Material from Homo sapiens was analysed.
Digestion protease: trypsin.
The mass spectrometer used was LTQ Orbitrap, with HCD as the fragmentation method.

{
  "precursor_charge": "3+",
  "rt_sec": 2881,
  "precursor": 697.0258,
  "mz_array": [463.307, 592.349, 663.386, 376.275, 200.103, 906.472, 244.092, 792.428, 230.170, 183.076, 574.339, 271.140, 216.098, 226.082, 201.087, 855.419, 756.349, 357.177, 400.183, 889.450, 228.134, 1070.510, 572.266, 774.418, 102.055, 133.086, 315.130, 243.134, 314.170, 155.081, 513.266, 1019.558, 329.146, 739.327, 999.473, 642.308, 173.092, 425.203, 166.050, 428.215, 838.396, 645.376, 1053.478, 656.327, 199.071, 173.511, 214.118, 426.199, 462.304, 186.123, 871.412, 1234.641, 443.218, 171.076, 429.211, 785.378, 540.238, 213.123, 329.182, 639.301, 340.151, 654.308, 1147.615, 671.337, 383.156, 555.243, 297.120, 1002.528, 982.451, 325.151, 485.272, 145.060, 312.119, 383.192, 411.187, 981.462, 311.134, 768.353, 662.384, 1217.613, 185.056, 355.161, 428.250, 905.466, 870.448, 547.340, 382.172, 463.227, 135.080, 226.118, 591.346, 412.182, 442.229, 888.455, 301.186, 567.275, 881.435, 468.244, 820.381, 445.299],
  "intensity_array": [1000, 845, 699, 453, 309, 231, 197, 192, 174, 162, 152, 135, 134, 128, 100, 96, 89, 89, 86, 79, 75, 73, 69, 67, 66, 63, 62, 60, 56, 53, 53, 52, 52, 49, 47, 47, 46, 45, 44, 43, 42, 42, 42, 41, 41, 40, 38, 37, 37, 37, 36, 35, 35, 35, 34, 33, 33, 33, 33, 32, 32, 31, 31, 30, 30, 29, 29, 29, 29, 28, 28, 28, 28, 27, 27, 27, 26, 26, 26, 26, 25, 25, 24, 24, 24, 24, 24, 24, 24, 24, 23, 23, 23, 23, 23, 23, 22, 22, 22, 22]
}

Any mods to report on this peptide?
Yes, the peptide has a TMT 6/10/11-plex tag on K18.

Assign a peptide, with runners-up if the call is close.
AQAELENVSGALNEAESK[+229.1629]
Probability: 0.99
Other contenders: -

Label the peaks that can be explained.
- y1, 376.275
- y2, 463.307
- y3, 592.349
- y4, 663.386
- y5, 792.428
- y6, 906.472
- y7, 1019.558
- y9, 1147.615
- y10, 1234.641
- b2, 200.103
- b3, 271.140
- b4, 400.183
- b5, 513.266
- b6, 642.308
- b7, 756.349
- b8, 855.419
- b10, 999.473
- b11, 1070.510
- y2-H2O, 445.299
- y3-H2O, 574.339
- y4-H2O, 645.376
- y5-H2O, 774.418
- y6-H2O, 888.455
- y6-NH3, 889.450
- y7-NH3, 1002.528
- y10-NH3, 1217.613
- b2-NH3, 183.076
- b4-H2O, 382.172
- b4-NH3, 383.156
- b7-NH3, 739.327
- b8-NH3, 838.396
- b10-H2O, 981.462
- b10-NH3, 982.451
- b11-NH3, 1053.478
- a5, 485.272
- int. SG, 145.060
- int. AE-CO, 173.092
- int. NV-CO, 186.123
- int. AE, 201.087
- int. NV, 214.118
- int. SGA, 216.098
- int. EN-H2O, 226.082
- int. LN, 228.134
- int. EL, 243.134
- int. EN, 244.092
- int. NEA-H2O, 297.120
- int. QAE-H2O, 311.134
- int. AEL, 314.170
- int. NEA, 315.130
- int. QAE, 329.146
- int. SGAL, 329.182
- int. LEN, 357.177
- int. ALNE, 428.215
- int. QAEL, 442.229
- imm(E), 102.055
- cleaved tag, 230.170

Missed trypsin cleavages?
No missed sites.